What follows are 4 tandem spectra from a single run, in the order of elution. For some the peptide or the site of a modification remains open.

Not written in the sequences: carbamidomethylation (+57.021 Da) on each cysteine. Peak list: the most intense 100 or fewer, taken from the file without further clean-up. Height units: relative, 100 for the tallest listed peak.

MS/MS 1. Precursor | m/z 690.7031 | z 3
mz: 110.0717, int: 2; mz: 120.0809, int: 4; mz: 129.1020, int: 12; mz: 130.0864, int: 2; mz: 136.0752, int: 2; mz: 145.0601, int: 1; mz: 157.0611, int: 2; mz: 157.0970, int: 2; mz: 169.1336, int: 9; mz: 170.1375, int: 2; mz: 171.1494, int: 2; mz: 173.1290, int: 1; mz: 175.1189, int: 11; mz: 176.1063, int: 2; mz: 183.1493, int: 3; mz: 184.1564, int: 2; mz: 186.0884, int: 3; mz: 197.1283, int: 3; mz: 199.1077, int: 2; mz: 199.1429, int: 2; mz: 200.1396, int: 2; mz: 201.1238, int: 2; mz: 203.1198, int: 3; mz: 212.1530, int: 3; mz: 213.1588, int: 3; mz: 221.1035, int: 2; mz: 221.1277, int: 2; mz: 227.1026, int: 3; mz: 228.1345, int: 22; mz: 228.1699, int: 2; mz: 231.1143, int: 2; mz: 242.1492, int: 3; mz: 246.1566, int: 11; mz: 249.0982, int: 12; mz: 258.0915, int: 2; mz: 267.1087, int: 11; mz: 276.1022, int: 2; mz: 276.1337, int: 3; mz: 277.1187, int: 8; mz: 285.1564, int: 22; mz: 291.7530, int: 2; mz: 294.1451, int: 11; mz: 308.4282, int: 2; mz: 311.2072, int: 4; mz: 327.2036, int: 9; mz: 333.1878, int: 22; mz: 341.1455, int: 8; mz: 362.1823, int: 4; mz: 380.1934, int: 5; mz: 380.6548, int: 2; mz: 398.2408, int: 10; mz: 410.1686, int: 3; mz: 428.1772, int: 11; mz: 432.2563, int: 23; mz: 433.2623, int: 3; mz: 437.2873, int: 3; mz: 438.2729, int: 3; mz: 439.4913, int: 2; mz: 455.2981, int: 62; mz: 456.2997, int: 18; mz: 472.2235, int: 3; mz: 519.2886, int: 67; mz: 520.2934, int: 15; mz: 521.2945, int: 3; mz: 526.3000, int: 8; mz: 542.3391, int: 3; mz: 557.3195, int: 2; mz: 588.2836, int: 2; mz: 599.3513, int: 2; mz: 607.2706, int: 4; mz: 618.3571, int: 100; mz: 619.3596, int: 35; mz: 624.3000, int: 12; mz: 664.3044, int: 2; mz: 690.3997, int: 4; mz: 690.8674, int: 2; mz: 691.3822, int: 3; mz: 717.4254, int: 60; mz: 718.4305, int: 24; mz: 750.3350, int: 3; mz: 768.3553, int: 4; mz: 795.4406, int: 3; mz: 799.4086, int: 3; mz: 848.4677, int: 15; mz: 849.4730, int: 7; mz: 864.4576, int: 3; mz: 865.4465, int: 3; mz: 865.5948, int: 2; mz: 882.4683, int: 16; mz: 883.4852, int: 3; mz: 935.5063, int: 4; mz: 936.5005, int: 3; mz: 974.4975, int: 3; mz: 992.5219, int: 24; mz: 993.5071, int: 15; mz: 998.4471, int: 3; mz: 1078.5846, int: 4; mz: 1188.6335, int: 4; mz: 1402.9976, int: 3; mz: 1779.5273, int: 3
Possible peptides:
  KVQVPENSPVGSMVVSVSAR, 99%
Molecular formula: C88H152N26O29S
Measured neutral mass: 2069.087 Da
Identified fragments: 129.1020 [internal-VG-CO]; 145.0601 [internal-GS]; 157.0970 [internal-VG]; 169.1336 [internal-VP-CO]; 170.1375 [internal-VP-CO isotope]; 171.1494 [internal-VV-CO]; 175.1189 [y1]; 197.1283 [internal-VP]; 199.1077 [internal-PE-CO]; 199.1429 [internal-VV]; 200.1396 [internal-VQ-CO]; 203.1198 [internal-MV-CO]; 227.1026 [internal-PE]; 228.1345 [internal-VQ]; 228.1699 [b2]; 231.1143 [internal-MV]; 246.1566 [y2]; 258.0915 [internal-GSM-H2O]; 276.1022 [internal-GSM]; 327.2036 [internal-VQV]; 333.1878 [y3]; 341.1455 [internal-PEN]; 428.1772 [internal-PENS]; 432.2563 [y4]; 433.2623 [y4 isotope]; 437.2873 [b4-H2O]; 438.2729 [b4-NH3]; 455.2981 [b4]; 456.2997 [b4 isotope]; 472.2235 [internal-PVGSM]; 519.2886 [y5]; 520.2934 [y5 isotope]; 521.2945 [y5 2nd isotope]; 618.3571 [y6]; 619.3596 [y6 isotope]; 624.3000 [internal-PENSPV]; 717.4254 [y7]; 718.4305 [y7 isotope]; 795.4406 [b7]; 799.4086 [y16-H2O(2+)]; 848.4677 [y8]; 849.4730 [y8 isotope]; 864.4576 [b8-H2O]; 865.4465 [b8-NH3]; 882.4683 [b8]; 935.5063 [y9]; 992.5219 [y10]; 1078.5846 [b10]; 1188.6335 [y12]

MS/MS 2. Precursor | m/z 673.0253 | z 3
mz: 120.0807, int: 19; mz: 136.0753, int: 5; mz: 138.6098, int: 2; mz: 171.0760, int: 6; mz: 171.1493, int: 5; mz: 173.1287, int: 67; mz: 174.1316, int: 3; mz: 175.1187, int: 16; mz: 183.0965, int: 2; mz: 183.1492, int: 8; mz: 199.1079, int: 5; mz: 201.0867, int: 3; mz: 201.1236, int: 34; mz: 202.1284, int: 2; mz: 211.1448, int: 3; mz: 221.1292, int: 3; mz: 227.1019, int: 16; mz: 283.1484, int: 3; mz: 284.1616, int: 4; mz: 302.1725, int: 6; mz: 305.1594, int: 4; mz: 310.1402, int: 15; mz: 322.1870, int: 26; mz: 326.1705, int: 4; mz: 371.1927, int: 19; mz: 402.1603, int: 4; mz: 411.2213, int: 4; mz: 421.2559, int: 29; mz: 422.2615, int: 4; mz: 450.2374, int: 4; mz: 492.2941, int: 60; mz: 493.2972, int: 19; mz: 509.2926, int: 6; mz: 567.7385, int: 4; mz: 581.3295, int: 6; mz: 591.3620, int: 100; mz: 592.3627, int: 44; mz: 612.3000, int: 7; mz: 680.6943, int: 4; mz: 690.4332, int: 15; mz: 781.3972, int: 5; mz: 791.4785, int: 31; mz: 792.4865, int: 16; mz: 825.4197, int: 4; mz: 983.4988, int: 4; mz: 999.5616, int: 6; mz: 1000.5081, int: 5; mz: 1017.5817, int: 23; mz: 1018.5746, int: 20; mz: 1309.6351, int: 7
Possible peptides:
  SLTSPIAENSPETVVAVFR, 99%
Molecular formula: C89H145N23O30
Measured neutral mass: 2016.054 Da
Identified fragments: 120.0807 [imm F]; 173.1287 [a2]; 174.1316 [a2 isotope]; 175.1187 [y1]; 183.1492 [internal-PI-CO]; 199.1079 [internal-PE-CO]; 201.0867 [internal-AE]; 201.1236 [b2]; 202.1284 [b2 isotope]; 211.1448 [internal-PI]; 227.1019 [internal-PE]; 284.1616 [b3-H2O]; 302.1725 [b3]; 305.1594 [y2-NH3]; 322.1870 [y2]; 371.1927 [b4-H2O]; 402.1603 [internal-AENS]; 411.2213 [internal-PIAE]; 421.2559 [y3]; 422.2615 [y3 isotope]; 492.2941 [y4]; 493.2972 [y4 isotope]; 509.2926 [y9(2+)]; 581.3295 [b6-H2O]; 591.3620 [y5]; 592.3627 [y5 isotope]; 612.3000 [internal-PIAENS]; 690.4332 [y6]; 781.3972 [b8-H2O]; 791.4785 [y7]; 792.4865 [y7 isotope]; 999.5616 [y9-H2O]; 1000.5081 [b10]; 1017.5817 [y9]; 1309.6351 [b13-H2O]

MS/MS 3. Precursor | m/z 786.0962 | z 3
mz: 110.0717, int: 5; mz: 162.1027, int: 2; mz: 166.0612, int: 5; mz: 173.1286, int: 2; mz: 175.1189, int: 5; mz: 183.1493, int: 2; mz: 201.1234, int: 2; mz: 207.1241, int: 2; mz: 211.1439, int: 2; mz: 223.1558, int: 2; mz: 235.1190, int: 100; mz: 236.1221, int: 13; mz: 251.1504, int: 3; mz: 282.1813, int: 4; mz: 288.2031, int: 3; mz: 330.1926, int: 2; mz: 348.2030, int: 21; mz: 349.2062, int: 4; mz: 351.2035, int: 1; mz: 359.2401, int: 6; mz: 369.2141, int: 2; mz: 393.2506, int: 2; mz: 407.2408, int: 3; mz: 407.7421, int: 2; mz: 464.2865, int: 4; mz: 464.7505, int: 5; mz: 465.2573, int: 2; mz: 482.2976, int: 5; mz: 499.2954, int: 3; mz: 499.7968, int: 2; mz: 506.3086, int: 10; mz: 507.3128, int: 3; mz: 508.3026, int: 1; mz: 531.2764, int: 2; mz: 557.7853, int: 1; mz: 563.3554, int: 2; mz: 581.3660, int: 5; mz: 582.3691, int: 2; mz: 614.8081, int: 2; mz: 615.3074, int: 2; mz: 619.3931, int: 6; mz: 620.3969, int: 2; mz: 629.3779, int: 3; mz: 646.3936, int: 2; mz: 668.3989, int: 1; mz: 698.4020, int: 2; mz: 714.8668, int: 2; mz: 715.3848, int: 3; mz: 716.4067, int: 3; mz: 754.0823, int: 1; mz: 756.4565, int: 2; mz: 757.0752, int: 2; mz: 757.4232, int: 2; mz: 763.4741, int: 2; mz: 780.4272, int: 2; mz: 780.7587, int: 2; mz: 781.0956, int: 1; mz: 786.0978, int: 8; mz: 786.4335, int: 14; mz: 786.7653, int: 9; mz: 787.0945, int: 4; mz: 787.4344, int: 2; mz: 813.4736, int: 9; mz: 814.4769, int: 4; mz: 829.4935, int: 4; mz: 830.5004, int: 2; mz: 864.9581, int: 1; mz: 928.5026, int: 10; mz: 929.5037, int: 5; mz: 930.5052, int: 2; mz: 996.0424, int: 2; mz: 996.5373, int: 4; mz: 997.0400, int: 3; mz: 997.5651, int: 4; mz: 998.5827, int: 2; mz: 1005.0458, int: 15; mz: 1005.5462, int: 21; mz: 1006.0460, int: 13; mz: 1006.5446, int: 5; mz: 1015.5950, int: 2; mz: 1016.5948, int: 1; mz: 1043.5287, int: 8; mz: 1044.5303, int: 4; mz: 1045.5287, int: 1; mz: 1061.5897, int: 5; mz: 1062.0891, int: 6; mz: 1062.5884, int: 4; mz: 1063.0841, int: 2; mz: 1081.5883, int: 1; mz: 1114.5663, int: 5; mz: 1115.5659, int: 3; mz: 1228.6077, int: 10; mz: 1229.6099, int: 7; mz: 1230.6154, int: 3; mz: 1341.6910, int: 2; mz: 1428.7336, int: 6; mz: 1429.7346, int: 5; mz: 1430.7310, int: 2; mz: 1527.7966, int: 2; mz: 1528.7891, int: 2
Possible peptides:
  PHLPLASLVSINADN(+0.98)GHLFALR, 99%
Molecular formula: C107H170N30O30
Measured neutral mass: 2355.267 Da
Identified fragments: 110.0717 [imm H]; 173.1286 [internal-SL-CO]; 175.1189 [y1]; 183.1493 [internal-LP-CO]; 201.1234 [internal-SL]; 207.1241 [a2]; 211.1439 [internal-LP]; 223.1558 [internal-HL-CO]; 235.1190 [b2]; 236.1221 [b2 isotope]; 251.1504 [internal-HL]; 282.1813 [internal-PLA]; 288.2031 [y2]; 330.1926 [b3-H2O]; 348.2030 [b3]; 349.2062 [b3 isotope]; 359.2401 [y3]; 369.2141 [internal-PLAS]; 407.2408 [y7(2+)]; 407.7421 [y7(2+) isotope]; 464.7505 [y8(2+)]; 482.2976 [internal-PLASL]; 499.2954 [b10-H2O(2+)]; 499.7968 [b10-H2O(2+) isotope]; 506.3086 [y4]; 507.3128 [y4 isotope]; 508.3026 [b10(2+)]; 557.7853 [y10(2+)]; 581.3660 [internal-PLASLV]; 582.3691 [internal-PLASLV isotope]; 614.8081 [y11(2+)]; 615.3074 [y11(2+) isotope]; 619.3931 [y5]; 620.3969 [y5 isotope]; 629.3779 [b6]; 698.4020 [b7-H2O]; 714.8668 [y13(2+)]; 716.4067 [b7]; 756.4565 [y6]; 780.4272 [p-NH3(3+)]; 780.7587 [p-NH3(3+) isotope]; 781.0956 [p-NH3(3+) 2nd isotope]; 786.0978 [p(3+)]; 786.4335 [p(3+) isotope]; 786.7653 [p(3+) 2nd isotope]; 787.0945 [p(3+) 3rd isotope]; 813.4736 [y7]; 814.4769 [y7 isotope]; 829.4935 [b8]; 830.5004 [b8 isotope]; 928.5026 [y8]; 929.5037 [y8 isotope]; 930.5052 [y8 2nd isotope]; 996.0424 [y19-H2O(2+)]; 996.5373 [y19-NH3(2+)]; 997.0400 [y19-NH3(2+) isotope]; 1005.0458 [y19(2+)]; 1005.5462 [y19(2+) isotope]; 1006.0460 [y19(2+) 2nd isotope]; 1006.5446 [y19(2+) 3rd isotope]; 1015.5950 [b10]; 1016.5948 [b10 isotope]; 1043.5287 [y9]; 1044.5303 [y9 isotope]; 1045.5287 [y9 2nd isotope]; 1061.5897 [y20(2+)]; 1062.0891 [y20(2+) isotope]; 1062.5884 [y20(2+) 2nd isotope]; 1063.0841 [y20(2+) 3rd isotope]; 1114.5663 [y10]; 1115.5659 [y10 isotope]; 1228.6077 [y11]; 1229.6099 [y11 isotope]; 1230.6154 [y11 2nd isotope]; 1341.6910 [y12]; 1428.7336 [y13]; 1429.7346 [y13 isotope]; 1430.7310 [y13 2nd isotope]; 1527.7966 [y14]; 1528.7891 [y14 isotope]

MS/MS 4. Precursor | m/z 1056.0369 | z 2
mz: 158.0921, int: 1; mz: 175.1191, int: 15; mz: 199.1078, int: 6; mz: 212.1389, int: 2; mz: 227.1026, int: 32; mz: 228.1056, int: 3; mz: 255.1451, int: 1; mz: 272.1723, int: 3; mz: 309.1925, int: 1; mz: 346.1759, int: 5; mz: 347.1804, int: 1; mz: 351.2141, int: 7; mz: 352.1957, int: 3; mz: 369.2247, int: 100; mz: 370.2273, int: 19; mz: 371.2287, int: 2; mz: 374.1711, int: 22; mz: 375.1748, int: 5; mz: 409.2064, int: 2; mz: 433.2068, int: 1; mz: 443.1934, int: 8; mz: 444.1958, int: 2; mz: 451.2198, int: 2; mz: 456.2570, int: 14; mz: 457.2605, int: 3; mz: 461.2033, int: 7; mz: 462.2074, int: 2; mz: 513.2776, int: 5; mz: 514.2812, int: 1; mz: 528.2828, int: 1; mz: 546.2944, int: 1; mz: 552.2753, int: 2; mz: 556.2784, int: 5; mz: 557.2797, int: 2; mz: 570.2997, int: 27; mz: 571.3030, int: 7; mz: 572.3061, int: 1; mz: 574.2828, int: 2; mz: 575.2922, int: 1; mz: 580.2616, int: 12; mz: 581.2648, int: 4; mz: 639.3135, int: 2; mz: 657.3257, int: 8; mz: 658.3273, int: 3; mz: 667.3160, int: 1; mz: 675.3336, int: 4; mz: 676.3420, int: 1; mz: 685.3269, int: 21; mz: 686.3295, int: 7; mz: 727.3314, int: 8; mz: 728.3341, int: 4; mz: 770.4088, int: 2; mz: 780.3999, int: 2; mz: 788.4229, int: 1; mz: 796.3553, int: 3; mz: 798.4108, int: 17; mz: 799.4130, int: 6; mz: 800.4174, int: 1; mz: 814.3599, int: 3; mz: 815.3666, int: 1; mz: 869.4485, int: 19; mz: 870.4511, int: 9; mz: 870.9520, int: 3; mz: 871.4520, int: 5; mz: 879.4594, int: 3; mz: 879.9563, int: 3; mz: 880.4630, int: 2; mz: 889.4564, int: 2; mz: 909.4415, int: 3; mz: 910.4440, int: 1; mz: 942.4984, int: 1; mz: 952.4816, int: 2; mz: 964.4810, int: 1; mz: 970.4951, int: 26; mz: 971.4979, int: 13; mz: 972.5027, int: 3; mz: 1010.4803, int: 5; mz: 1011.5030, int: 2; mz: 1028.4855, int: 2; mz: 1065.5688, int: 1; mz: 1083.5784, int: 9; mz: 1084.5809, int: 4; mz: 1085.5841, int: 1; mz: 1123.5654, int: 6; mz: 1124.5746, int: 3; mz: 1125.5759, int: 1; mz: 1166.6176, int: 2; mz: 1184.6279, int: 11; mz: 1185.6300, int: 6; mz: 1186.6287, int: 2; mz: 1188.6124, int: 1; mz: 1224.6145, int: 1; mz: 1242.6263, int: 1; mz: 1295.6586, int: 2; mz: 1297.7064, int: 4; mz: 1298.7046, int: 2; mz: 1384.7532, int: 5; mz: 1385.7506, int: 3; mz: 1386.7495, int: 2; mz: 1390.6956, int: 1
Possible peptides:
  EEQPELSLTLTALDGGSPPR at M+1, 50%
  EEQ(+0.98)PELSLTLTALDGGSPPR, 40%
Either deamidation, or the instrument picked a heavier isotope.
Measured neutral mass: 2110.059 Da (M+1 peak)
Identified fragments for the leading candidate: 158.0921 [y1-NH3]; 175.1191 [y1]; 199.1078 [internal-PE-CO]; 227.1026 [internal-PE]; 228.1056 [internal-PE isotope]; 255.1451 [y2-NH3]; 272.1723 [y2]; 351.2141 [y3-H2O]; 352.1957 [y3-NH3]; 369.2247 [y3]; 370.2273 [y3 isotope]; 371.2287 [y3 2nd isotope]; 456.2570 [y4]; 457.2605 [y4 isotope]; 513.2776 [y5]; 514.2812 [y5 isotope]; 570.2997 [y6]; 571.3030 [y6 isotope]; 572.3061 [y6 2nd isotope]; 667.3160 [y7-H2O]; 685.3269 [y7]; 686.3295 [y7 isotope]; 780.3999 [y8-H2O]; 798.4108 [y8]; 799.4130 [y8 isotope]; 800.4174 [y8 2nd isotope]; 869.4485 [y9]; 870.4511 [y9 isotope]; 871.4520 [y9 2nd isotope]; 952.4816 [y10-H2O]; 970.4951 [y10]; 971.4979 [y10 isotope]; 972.5027 [y10 2nd isotope]; 1065.5688 [y11-H2O]; 1083.5784 [y11]; 1084.5809 [y11 isotope]; 1085.5841 [y11 2nd isotope]; 1166.6176 [y12-H2O]; 1184.6279 [y12]; 1185.6300 [y12 isotope]; 1186.6287 [y12 2nd isotope]; 1297.7064 [y13]; 1298.7046 [y13 isotope]; 1384.7532 [y14]; 1385.7506 [y14 isotope]; 1386.7495 [y14 2nd isotope]

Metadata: The sample was sourced from Homo sapiens. MS/MS fragmentation: HCD.